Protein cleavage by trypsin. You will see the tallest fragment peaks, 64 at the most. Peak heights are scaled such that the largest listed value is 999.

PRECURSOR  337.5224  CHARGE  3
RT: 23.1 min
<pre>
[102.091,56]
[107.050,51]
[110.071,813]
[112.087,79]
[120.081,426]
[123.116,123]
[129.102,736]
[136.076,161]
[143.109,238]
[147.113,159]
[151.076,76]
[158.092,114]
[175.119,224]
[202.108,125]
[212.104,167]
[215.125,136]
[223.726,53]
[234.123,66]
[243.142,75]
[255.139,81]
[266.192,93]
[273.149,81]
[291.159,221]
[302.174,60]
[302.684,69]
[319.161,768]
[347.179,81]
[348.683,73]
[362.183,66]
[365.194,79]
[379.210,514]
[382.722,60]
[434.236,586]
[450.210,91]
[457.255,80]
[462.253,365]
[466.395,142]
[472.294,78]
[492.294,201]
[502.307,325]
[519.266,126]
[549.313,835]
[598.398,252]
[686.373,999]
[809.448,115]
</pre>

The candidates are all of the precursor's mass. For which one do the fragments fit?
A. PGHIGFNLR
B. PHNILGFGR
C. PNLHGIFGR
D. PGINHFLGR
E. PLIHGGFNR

Candidate C. Match counts for b and y ions: 5 for A, 5 for B, 9 for C, 4 for D and 2 for E.

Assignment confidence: 95%
Close rivals: PNLHGLFGR (5%)
Peak identities (best match):
* 110.071 = immonium H
* 112.087 = immonium R-NH3
* 120.081 = immonium F
* 158.092 = y1-NH3
* 175.119 = y1
* 212.104 = b2
* 362.183 = y3-NH3
* 365.194 = internal NLH
* 379.210 = y3
* 457.255 = y8 2+
* 462.253 = b4
* 492.294 = y4
* 519.266 = b5
* 549.313 = y5
* 686.373 = y6